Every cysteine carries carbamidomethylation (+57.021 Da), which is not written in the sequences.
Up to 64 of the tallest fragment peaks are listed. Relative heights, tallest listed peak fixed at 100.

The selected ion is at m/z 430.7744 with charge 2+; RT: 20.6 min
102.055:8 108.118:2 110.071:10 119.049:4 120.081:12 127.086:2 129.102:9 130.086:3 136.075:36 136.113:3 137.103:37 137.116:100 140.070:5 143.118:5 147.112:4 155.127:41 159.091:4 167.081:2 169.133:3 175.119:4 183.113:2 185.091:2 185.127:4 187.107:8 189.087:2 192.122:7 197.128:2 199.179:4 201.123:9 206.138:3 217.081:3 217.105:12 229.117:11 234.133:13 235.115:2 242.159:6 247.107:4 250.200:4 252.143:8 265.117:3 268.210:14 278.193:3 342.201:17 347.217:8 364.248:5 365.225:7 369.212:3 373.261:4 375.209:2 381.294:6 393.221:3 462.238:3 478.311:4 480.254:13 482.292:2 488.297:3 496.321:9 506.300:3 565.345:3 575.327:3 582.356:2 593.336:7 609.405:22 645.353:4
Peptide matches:
* DK(+8.01)LDIIK(+8.01), probability 0.99
Modifications: a heavy SILAC label on K2 and a heavy SILAC label on K7
Theoretical neutral mass: 859.5350 Da
Bonds covered: 6 of 6
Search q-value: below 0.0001
Neutral mass: 859.534 Da
Stretches of unproven order: none
Matched peaks: 137.116 y1-H2O; 155.127 y1; 234.133 b2-H2O; 235.115 b2-NH3; 250.200 y2-H2O; 252.143 b2; 268.210 y2; 342.201 internal LDI; 347.217 b3-H2O; 365.225 b3; 373.261 y6++; 381.294 y3; 462.238 b4-H2O; 478.311 y4-H2O; 480.254 b4; 496.321 y4; 565.345 a5; 575.327 b5-H2O; 593.336 b5; 609.405 y5

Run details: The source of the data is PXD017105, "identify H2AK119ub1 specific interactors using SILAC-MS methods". The sample material stems from Homo sapiens. Sample conditions: strain: HEK293T; material: nuclear extract pull-down; extract: mononucleosome pull-down, in-gel digest; bait: H2AK119ub1 mononucleosome and unmodified H2A mononucleosome mixed. Enzyme: trypsin. Measured on Q Exactive (HCD).